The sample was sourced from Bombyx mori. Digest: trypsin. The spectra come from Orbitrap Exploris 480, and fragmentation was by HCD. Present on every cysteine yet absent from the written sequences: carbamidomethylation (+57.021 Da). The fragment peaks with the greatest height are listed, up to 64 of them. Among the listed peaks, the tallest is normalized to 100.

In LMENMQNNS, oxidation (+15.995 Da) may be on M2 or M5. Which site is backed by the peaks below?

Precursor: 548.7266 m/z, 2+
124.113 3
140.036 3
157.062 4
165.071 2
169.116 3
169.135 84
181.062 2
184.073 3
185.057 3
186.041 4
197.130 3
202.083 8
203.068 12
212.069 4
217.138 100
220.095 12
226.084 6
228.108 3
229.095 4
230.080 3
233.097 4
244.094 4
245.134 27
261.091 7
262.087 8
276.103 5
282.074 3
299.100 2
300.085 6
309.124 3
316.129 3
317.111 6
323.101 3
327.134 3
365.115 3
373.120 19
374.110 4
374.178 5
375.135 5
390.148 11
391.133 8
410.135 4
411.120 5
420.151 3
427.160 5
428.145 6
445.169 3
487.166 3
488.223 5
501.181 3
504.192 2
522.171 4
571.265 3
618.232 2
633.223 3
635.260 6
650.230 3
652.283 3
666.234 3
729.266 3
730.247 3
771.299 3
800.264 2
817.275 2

Localization to M5 is in line with b2 at 245.134, b3 at 374.178 and b4 at 488.223; localization to M2 is not. The location is M5: LMENM[+15.9949]QNNS.

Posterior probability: 99%
Ion assignments:
217.138 a2
245.134 b2
373.120 ENM[+15.9949]-18 internal
203.068 y2-17
220.095 y2
390.148 NM[+15.9949]Q internal
391.133 ENM[+15.9949] internal
202.083 y2-18
317.111 y3-17
635.260 b5
374.178 b3
488.223 b4
375.135 MEN internal
522.171 MENM[+15.9949] internal
316.129 y3-18
445.169 y4-17
504.192 NM[+15.9949]QN internal
618.232 b5-17